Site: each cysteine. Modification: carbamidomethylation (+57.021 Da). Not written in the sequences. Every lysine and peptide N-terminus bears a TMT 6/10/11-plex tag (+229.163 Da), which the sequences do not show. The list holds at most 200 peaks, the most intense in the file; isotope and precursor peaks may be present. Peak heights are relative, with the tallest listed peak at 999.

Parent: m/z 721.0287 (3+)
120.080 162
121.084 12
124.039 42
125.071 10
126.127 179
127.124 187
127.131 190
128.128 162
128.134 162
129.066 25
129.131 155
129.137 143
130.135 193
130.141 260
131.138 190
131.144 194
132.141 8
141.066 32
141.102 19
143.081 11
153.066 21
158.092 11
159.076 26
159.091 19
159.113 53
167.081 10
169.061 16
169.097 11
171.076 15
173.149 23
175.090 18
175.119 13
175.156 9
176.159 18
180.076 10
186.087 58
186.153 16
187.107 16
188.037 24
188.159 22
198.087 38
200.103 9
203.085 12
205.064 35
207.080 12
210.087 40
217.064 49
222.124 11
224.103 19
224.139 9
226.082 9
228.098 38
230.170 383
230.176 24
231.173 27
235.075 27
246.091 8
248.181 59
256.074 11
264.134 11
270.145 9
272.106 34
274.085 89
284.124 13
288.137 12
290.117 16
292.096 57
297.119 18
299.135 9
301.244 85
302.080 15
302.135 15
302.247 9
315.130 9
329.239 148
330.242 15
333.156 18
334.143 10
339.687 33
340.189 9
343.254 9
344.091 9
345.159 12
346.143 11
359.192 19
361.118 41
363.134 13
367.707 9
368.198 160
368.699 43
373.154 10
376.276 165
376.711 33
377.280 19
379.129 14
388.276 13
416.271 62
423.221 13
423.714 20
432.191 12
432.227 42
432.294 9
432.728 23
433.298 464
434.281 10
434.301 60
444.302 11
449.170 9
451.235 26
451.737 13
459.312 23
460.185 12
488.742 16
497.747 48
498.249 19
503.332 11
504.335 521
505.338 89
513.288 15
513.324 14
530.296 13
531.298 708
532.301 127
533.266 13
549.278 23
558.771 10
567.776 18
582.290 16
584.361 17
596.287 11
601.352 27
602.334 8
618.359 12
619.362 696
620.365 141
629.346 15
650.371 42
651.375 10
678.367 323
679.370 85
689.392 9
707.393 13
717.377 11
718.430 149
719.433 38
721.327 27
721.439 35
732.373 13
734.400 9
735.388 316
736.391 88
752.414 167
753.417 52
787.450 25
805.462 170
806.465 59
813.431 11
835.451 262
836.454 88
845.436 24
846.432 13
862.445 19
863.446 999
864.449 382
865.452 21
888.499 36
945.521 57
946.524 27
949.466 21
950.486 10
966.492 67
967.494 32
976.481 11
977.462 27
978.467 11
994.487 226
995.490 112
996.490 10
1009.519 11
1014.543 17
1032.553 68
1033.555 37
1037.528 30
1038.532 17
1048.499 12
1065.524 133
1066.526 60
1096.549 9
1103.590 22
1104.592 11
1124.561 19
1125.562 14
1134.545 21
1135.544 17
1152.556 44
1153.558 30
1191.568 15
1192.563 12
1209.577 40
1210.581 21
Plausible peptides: {"VSDFGQMASGM(+15.99)SVDAGK": 0.99}
Modifications: oxidation on M11 | Chemical formula: C85[13C]8H151N21[15N]2O31S2 | Error: +2.1 ppm | Intensity explained: 85% | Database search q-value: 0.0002 | Taxon: Rattus norvegicus | Neutral mass: 2160.064 Da
Ions assigned:
* 120.08 = imm. F
* 121.08 = imm. F 13C
* 126.13 = tag reporter
* 127.12 = tag reporter
* 127.13 = tag reporter
* 128.13 = tag reporter
* 128.13 = tag reporter
* 129.07 = int(AG)
* 129.13 = tag reporter
* 129.14 = tag reporter
* 130.14 = tag reporter
* 130.14 = tag reporter
* 131.14 = tag reporter
* 131.14 = tag reporter
* 132.14 = tag reporter 13C
* 141.07 = int(AS-H2O)
* 158.09 = int(GQ-CO)
* 159.08 = int(AS)
* 159.11 = int(SV-CO)
* 169.10 = int(SV-H2O)
* 175.09 = int(MA-CO)
* 186.09 = int(GQ)
* 187.11 = int(SV)
* 203.09 = int(MA)
* 205.06 = int(GM(+15.99))
* 207.08 = int(M(+15.99)S-CO)
* 217.06 = int(M(+15.99)S-H2O)
* 230.17 = intact tag
* 231.17 = intact tag 13C
* 235.08 = int(M(+15.99)S)
* 272.11 = int(MAS-H2O)
* 274.09 = int(SGM(+15.99)-H2O)
* 284.12 = int(SVD-H2O)
* 290.12 = int(MAS)
* 292.10 = int(SGM(+15.99))
* 301.24 = a1
* 302.14 = int(SVD)
* 302.25 = a1 13C
* 329.24 = b1
* 330.24 = b1 13C
* 333.16 = int(FGQ)
* 334.14 = int(M(+15.99)SV)
* 363.13 = int(ASGM(+15.99))
* 376.28 = y1
* 377.28 = y1 13C
* 379.13 = int(SGM(+15.99)S)
* 388.28 = a2
* 416.27 = b2
* 433.30 = y2
* 434.30 = y2 13C
* 449.17 = int(M(+15.99)SVD)
* 504.34 = y3
* 505.34 = y3 13C
* 513.29 = b3-H2O
* 531.30 = b3
* 532.30 = b3 13C
* 601.35 = y4-H2O
* 602.33 = y4-NH3
* 619.36 = y4
* 620.37 = y4 13C
* 650.37 = a4
* 651.38 = a4 13C
* 678.37 = b4
* 679.37 = b4 13C
* 707.39 = a5
* 717.38 = b5-H2O
* 718.43 = y5
* 719.43 = y5 13C
* 735.39 = b5
* 736.39 = b5 13C
* 787.45 = y6-H2O
* 805.46 = y6
* 806.47 = y6 13C
* 835.45 = a6
* 836.45 = a6 13C
* 845.44 = b6-H2O
* 846.43 = b6-H2O 13C
* 863.45 = b6
* 864.45 = b6 13C
* 865.45 = b6 13C2
* 888.50 = y7-CH4SO
* 945.52 = y8-CH4SO
* 946.52 = y8-CH4SO 13C
* 966.49 = a7
* 967.49 = a7 13C
* 976.48 = b7-H2O
* 977.46 = b7-NH3
* 978.47 = b7-NH3 13C
* 994.49 = b7
* 995.49 = b7 13C
* 996.49 = b7 13C2
* 1009.52 = y8
* 1032.55 = y9-CH4SO
* 1033.56 = y9-CH4SO 13C
* 1037.53 = a8
* 1038.53 = a8 13C
* 1048.50 = b8-NH3
* 1065.52 = b8
* 1066.53 = b8 13C
* 1096.55 = y9
* 1103.59 = y10-CH4SO
* 1104.59 = y10-CH4SO 13C
* 1124.56 = a9
* 1125.56 = a9 13C
* 1134.55 = b9-H2O
* 1135.54 = b9-H2O 13C
* 1152.56 = b9
* 1153.56 = b9 13C
* 1191.57 = b10-H2O
* 1192.56 = b10-H2O 13C
* 1209.58 = b10
* 1210.58 = b10 13C

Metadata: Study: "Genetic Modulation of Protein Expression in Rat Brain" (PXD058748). In terms of species, the sample is from Rattus norvegicus. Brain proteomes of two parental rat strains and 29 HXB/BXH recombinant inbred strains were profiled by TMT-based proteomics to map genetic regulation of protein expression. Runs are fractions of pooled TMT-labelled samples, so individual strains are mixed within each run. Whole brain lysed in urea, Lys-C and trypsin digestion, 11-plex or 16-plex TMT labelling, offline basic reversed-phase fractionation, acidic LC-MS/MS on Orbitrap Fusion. The sample: material: whole brain. Proteins were subjected to digestion with trypsin. Spectra from Orbitrap Fusion, fragmentation method HCD.